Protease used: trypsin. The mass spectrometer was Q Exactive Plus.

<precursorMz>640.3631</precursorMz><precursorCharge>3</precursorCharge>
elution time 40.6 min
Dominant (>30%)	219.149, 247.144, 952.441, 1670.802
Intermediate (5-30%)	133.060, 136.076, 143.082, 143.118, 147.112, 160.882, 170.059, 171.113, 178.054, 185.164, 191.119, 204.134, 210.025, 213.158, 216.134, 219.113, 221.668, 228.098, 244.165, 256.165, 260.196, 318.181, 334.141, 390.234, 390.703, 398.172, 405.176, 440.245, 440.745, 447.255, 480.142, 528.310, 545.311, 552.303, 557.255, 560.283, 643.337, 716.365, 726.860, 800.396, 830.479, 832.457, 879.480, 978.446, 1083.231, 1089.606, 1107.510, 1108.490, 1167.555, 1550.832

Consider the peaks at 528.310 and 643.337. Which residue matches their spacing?
The gap is 115.027, which matches aspartate (D), residue mass 115.027.

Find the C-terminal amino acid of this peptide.
That is lysine (K).

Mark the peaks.
- y1 +K, 147.112
- y2 +P, 244.165
- y5 +IGN, 528.310
- y6 +D, 643.337
- y7(2+) +H, 390.703
- y10 +PVL, 1089.606
- y10(2+), 545.311
- y14, 1550.832
- y15(2+) +L, 832.457
- b2 +AA, 143.082
- b3 +L, 256.165
- b8, 830.479

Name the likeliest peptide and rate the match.
* AALLADKFPVLHDIGNPK [confident, 99%]

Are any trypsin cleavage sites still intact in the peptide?
The chain stayed uncut after K7, which makes 1.

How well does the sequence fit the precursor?
Calculated m/z: 640.3632; error: -0.1 ppm.

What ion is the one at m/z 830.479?
The peak at m/z 830.479 is b8: the first 8 residues (AALLADKF), charge 1+.

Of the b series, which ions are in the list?
b2, b3 and b8.